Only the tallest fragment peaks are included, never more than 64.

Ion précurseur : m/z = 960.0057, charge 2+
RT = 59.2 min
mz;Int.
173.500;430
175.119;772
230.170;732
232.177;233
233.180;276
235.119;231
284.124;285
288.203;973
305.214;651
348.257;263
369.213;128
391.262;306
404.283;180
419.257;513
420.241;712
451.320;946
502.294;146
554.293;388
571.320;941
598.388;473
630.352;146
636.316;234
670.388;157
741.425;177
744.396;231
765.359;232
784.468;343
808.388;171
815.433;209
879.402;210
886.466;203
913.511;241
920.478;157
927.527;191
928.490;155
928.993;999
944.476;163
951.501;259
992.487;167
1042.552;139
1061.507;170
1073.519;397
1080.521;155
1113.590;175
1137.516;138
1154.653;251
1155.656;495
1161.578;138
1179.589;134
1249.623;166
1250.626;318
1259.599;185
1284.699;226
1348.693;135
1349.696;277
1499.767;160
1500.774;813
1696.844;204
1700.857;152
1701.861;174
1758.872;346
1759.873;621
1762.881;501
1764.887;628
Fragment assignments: {"175.119": "y1", "284.124": "internal PGE", "288.203": "y2", "305.214": "cleaved tag", "420.241": "b1", "554.293": "y5-17", "571.320": "y5", "636.316": "b3", "670.388": "y6", "741.425": "y7", "765.359": "b4", "879.402": "b6", "927.527": "y9", "951.501": "parent-17^2", "992.487": "b7", "1061.507": "b8-18", "1154.653": "y12", "1249.623": "b10", "1348.693": "b11", "1499.767": "y15"}
ID: (tmtpro)-DSEEGGLSVAVPGEIR (prob. 99%)
Modified residues: a TMTpro tag on the N-terminus
Formula: C75[13C]7H136N20[15N]2O30
Theoretical neutral mass: 1917.9968 Da
Mass error: +0.0 ppm
Matched intensity: 34%
Protein: Glutathione hydrolase 1 proenzyme (Ggt1, P07314)
Neutral mass: 1917.997 Da
Order not fixed by the main ion series: S2-E3, S8-V9, P12-E14
Likely interfering peptide: (tmtpro)-NM(ox)QNAEEWFK(tmtpro) [z=2] - y1 451.320, y2 598.388, y3 784.468, y4 913.511, y5 1042.552, y6 1113.590, b7 1137.516

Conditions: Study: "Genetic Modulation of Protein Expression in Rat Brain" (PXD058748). Derived from Rattus norvegicus. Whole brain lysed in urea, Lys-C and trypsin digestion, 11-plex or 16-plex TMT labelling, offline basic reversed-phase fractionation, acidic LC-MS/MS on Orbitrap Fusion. The sample: material: whole brain. Enzymatic digestion was performed using trypsin. Instrument = Orbitrap Fusion; fragmentation = HCD.